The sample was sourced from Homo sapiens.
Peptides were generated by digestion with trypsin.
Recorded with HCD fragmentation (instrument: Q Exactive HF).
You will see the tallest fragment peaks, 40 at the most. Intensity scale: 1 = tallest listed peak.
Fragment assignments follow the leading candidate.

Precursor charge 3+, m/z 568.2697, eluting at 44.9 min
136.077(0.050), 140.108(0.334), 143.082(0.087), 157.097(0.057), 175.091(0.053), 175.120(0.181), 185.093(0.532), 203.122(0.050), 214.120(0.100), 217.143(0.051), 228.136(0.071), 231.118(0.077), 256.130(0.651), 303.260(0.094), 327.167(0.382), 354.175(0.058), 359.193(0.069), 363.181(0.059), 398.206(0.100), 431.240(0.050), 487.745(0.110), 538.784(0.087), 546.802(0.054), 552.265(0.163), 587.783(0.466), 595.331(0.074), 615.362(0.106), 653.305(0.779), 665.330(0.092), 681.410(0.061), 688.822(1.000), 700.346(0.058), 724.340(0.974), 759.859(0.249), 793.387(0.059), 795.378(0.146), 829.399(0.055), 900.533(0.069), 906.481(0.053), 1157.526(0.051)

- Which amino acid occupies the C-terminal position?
  R, arginine.

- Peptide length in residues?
  Residue count: 17.

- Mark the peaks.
  175.120	y1
359.193	y7^2+
487.745	y9^2+
552.265	y10^2+
587.783	y11^2+
653.305	y12^2+
688.822	y13^2+
724.340	y14^2+
759.859	y15^2+
795.378	y16^2+
185.093	b2
256.130	b3
327.167	b4
398.206	b5
700.346	y7-NH3
829.399	y8-NH3
1157.526	y11-NH3
157.097	a2
228.136	a3
143.082	internal AA
214.120	internal AAA

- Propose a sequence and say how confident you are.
  1. (ac)-AAAAAMAEQESARNGGR	99%

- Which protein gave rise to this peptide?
  Golgi to ER traffic protein 4 homolog (GET4, Q7L5D6), residues 2 to 18.